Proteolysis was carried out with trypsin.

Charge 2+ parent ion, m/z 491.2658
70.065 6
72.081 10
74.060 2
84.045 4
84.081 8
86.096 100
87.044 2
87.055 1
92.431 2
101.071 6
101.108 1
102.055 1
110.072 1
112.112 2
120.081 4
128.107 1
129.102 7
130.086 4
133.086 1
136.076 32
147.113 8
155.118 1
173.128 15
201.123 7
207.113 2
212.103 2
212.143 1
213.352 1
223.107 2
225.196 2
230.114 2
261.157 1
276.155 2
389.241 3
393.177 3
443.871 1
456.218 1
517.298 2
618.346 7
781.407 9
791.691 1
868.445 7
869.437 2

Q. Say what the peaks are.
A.
mz,ion
74.060,imm. T
84.045,imm. E-H2O
84.081,imm. K-NH3
86.096,imm. L/I
101.071,imm. Q
101.108,imm. K
102.055,imm. E
129.102,y1-H2O
130.086,y1-NH3
136.076,imm. Y
147.113,y1
173.128,a2
201.123,b2
212.103,internal TQ-H2O
230.114,internal TQ
276.155,y2
389.241,y3
393.177,internal YTQ
517.298,y4
618.346,y5
781.407,y6
868.445,y7

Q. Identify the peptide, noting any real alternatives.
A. LSYTQLEK (99%)

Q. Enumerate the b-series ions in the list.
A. b2.

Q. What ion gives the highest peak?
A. That's imm. L/I at m/z 86.096, in other words the immonium ion of leucine or isoleucine.

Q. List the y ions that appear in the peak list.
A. y1, y2, y3, y4, y5, y6 and y7.